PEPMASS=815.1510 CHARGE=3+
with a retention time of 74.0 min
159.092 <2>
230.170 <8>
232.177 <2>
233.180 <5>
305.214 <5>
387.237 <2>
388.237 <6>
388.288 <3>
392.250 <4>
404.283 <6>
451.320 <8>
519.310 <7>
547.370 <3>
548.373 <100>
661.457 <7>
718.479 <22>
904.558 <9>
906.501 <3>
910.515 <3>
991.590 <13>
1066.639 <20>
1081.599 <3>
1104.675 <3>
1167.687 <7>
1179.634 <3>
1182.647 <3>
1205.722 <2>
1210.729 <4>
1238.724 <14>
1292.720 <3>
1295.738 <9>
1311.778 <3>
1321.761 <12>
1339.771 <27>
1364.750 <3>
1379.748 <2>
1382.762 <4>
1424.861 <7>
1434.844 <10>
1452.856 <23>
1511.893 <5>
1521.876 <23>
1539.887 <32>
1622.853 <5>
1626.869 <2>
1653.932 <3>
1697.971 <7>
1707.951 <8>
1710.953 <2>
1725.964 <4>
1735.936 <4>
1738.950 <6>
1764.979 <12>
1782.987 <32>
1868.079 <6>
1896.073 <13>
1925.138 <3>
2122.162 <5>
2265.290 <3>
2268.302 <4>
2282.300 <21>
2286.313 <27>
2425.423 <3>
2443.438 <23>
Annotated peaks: y1 at 451.320, y2 at 548.373, y3 at 661.457, y4 at 718.479, y5 at 904.558, y6 at 991.590, y7 at 1104.675, y8 at 1205.722, y12 at 1925.138, b1 at 404.283, b2 at 519.310, b4 at 1066.639, b5 at 1167.687, b6 at 1238.724, b7 at 1339.771, b8 at 1452.856, b9 at 1539.887, b10 at 1725.964, b11 at 1782.987, b12 at 1896.073, b7-18 at 1321.761, b8-18 at 1434.844, b9-18 at 1521.876, b10-18 at 1707.951, b11-18 at 1764.979, a6 at 1210.729, a7 at 1311.778, a8 at 1424.861, a9 at 1511.893, a10 at 1697.971, a12 at 1868.079, precursor at 2443.438, immonium W at 159.092, tag ion at 305.214
Peptide call: [TMTpro]-VDK[TMTpro]DTATLSWGLPK[TMTpro]
Reliability: 99%
Other candidates: nothing close
Formula: C93[13C]21H186N20[15N]6O31
Matched intensity: 76%
Bonds covered: 12 of 13
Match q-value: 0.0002
Source protein: Neural cell adhesion molecule L1-like protein (Chl1, M0RC17)
Residues: 942-955
Precursor neutral mass: 2442.431 Da
Residues the ladder does not order: K3-D4

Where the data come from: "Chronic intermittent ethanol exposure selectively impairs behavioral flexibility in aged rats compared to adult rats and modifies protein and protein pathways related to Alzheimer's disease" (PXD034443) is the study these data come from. The sample derives from Rattus norvegicus. Sample conditions: material: hippocampus; time: aged (70 weeks old at start); tmt mix: ethanol gavage and water gavage rats; fraction: 14. Digestion protease: trypsin. Run on Q Exactive HF.